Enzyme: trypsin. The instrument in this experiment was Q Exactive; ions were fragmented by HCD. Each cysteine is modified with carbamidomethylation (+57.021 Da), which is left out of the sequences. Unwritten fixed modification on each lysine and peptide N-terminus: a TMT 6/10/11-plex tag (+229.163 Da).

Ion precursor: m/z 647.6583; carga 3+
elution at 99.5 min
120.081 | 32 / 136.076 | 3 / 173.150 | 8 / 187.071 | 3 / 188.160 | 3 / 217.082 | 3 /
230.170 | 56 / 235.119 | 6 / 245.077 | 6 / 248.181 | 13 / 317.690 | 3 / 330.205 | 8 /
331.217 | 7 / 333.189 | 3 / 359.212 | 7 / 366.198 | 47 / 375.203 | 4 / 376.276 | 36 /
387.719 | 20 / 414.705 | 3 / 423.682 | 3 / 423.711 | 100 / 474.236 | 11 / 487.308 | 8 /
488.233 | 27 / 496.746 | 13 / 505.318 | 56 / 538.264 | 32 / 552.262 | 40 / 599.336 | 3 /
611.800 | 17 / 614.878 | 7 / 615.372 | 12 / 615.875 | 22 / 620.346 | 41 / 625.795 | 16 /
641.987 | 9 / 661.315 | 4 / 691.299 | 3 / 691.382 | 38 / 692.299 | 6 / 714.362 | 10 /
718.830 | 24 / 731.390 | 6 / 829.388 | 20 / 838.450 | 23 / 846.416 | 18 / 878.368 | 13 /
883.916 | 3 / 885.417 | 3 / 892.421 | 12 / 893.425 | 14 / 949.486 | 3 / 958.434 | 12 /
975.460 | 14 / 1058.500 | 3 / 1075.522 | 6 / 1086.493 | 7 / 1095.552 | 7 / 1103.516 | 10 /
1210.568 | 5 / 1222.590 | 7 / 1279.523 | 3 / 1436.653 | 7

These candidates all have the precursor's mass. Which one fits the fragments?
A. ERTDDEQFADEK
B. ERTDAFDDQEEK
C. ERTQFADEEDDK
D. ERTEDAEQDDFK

ERTDDEQFADEK, labeled A. Matches among the b and y ions: 20 for A, 11 for B, 2 for C and 2 for D.

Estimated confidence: high
Explained peaks: 120.08: imm(F); 187.07: AD internal; 217.08: TD internal; 230.17: tag ion; 245.08: DE internal; 331.22: a1; 359.21: b1; 366.20: b4^2; 376.28: y1; 414.71: b5-H2O^2; 423.71: b5^2; 487.31: y2-H2O; 488.23: b6^2; 505.32: y2; 552.26: b7^2; 599.34: b3-NH3; 620.35: y3; 625.80: b8^2; 641.99: precursor-NH3^3; 661.32: b9^2; 691.38: y4; 714.36: b4-NH3; 718.83: b10^2; 731.39: b4; 829.39: b5-NH3; 838.45: y5; 846.42: b5; 949.49: y6-NH3; 958.43: b6-NH3; 975.46: b6; 1075.52: a7; 1086.49: b7-NH3; 1095.55: y7; 1103.52: b7; 1210.57: y8; 1436.65: b10